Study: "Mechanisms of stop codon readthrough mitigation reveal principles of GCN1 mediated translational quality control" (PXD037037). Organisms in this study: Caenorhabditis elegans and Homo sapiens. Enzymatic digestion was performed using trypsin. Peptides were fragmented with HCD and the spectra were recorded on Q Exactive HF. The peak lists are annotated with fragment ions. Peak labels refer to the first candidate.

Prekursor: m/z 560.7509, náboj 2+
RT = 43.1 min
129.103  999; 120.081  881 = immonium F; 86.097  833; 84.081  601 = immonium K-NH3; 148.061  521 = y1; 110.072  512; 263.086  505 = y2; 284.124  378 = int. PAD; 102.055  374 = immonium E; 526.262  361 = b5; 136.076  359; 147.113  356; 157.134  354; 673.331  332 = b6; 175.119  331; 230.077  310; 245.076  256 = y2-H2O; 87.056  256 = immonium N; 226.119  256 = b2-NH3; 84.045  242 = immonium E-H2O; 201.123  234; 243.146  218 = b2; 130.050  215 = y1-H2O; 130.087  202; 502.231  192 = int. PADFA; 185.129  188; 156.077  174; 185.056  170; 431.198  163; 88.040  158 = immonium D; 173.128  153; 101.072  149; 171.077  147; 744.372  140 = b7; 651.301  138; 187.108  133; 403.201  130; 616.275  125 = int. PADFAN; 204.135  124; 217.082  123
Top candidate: KNPADFANDE 0.99
Elemental formula: C47H69N13O19
Calculated monoisotopic mass: 1119.4833 Da
Error: +3.5 ppm
Share of listed intensity explained: 49%
Cleavages seen: 6 of 9